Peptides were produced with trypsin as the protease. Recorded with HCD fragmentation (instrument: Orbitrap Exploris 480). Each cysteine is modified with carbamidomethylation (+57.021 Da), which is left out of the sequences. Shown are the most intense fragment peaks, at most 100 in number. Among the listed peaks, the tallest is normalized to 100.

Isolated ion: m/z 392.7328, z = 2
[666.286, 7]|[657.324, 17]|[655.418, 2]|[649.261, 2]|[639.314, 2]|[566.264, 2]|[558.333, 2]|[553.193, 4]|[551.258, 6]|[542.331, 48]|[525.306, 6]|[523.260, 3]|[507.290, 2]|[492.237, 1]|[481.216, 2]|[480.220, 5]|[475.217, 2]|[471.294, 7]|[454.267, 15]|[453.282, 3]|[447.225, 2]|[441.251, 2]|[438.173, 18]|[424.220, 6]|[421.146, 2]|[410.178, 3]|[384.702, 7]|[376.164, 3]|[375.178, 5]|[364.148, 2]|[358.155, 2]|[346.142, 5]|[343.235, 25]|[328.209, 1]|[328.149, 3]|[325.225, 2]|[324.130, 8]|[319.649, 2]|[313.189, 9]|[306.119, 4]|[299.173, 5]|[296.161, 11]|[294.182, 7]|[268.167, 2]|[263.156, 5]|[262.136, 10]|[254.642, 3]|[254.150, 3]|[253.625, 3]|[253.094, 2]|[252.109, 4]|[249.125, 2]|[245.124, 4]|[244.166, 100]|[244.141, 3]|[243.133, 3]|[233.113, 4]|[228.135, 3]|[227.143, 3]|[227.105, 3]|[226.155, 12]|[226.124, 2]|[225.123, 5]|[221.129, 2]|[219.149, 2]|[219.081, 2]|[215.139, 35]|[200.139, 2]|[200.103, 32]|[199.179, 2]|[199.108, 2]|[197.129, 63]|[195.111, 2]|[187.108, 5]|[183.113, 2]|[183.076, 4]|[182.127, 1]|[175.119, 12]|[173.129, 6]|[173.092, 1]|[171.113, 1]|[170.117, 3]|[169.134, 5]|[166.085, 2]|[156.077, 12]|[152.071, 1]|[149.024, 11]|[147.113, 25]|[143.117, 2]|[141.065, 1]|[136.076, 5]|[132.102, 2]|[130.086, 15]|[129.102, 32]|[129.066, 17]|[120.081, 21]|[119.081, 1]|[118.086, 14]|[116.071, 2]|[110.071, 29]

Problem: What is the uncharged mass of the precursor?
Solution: Mass (neutral) 783.451 Da, computed as (m/z − 1.00728) × 2.

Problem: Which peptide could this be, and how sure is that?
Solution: EIAQVPK (0.99)

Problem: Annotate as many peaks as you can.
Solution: y2 244.166; y5 542.331; a2 215.139; y1-H2O 129.102; y3 343.235; y1 147.113; y1-NH3 130.086; y4-NH3 454.267; y2-H2O 226.155; b3-H2O 296.161; IAQ internal 313.189; y4 471.294; y5-NH3 525.306; b4-H2O 424.220; b2-H2O 225.123; AQV internal 299.173; y5-NH3++ 263.156; b2 243.133; y4-H2O 453.282; y3-H2O 325.225; y6 655.418; y6++ 328.209